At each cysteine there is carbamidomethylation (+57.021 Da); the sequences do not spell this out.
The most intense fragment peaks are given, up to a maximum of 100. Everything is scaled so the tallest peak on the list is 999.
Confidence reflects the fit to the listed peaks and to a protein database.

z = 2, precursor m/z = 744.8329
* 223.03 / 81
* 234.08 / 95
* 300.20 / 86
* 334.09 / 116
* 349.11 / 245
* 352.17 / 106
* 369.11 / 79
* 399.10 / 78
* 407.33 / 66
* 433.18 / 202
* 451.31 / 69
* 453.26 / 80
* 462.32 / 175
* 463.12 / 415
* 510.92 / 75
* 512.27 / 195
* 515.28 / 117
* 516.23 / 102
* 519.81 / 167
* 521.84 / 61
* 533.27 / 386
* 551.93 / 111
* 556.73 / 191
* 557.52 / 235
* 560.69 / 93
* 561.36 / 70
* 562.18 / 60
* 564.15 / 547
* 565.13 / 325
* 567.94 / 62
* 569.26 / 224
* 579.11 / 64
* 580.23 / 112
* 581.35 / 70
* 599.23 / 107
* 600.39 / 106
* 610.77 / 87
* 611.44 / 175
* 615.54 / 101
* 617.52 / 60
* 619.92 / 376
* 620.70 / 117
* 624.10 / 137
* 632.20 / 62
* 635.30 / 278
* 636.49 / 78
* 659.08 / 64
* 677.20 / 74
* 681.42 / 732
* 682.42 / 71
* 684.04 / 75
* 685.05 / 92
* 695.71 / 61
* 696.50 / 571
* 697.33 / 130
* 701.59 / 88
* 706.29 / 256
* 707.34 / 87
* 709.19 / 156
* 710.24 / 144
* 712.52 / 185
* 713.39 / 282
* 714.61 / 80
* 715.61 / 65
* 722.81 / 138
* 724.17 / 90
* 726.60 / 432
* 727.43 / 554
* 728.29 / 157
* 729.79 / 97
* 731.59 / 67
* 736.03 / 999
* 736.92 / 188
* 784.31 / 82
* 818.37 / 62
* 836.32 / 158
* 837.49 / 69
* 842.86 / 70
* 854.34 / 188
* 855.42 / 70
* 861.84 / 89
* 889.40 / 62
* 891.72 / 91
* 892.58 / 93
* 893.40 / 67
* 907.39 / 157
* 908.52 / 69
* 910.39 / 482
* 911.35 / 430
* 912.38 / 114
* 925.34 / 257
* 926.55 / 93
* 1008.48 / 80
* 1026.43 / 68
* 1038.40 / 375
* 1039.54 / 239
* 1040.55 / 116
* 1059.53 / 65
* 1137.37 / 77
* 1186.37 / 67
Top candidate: SYTVQGM(ox)AATCQR
Probability correct: 99%
Modified residues: oxidation on M7
Elemental formula: C59H97N19O22S2
Intensity explained: 38%
Bond coverage: 9 of 12
From protein: Pherophorin domain-containing protein (CHLRE_14g612633v5, A0A2K3CXE4)
Taxon: Chlamydomonas reinhardtii
Precursor neutral mass: 1487.651 Da
Stretches of unproven order: S1-Y2, G6-M7, Q12-R13
Fragment annotation: 736.03 -> p-H2O^2, 564.15 -> y4, 910.39 -> y8, 463.12 -> y3, 619.92 -> y11^2, 1038.40 -> y9, 635.30 -> y5, 925.34 -> b9, 706.29 -> y6, 1039.54 -> y9 isotope, 569.26 -> y10^2, 433.18 -> b4-H2O, 854.34 -> b8, 519.81 -> y9^2, 836.32 -> b8-H2O or y7-NH3, 907.39 -> b9-H2O, 334.09 -> b3-H2O, 352.17 -> b3, 707.34 -> y6 isotope, 223.03 -> a2, 1008.48 -> b10-H2O, 636.49 -> y5 isotope, 561.36 -> b5-H2O, 855.42 -> b8 isotope, 451.31 -> b4, 908.52 -> b9-H2O isotope, 1026.43 -> b10, 1186.37 -> b11, 579.11 -> b5

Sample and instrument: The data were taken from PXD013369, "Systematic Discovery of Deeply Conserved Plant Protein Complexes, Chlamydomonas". The sample material stems from Chlamydomonas reinhardtii. Sample conditions: run type: fraction series; strain: UTEX 2337 (cell wall-less); material: whole cells; extract: nuclear extract (CelLytic PN kit); method: size exclusion fractionation (BioSep-SEC-s4000), Orbitrap Fusion; fraction: 14. Digested with trypsin. MS2 resolution: low (0.5 m/z tolerance).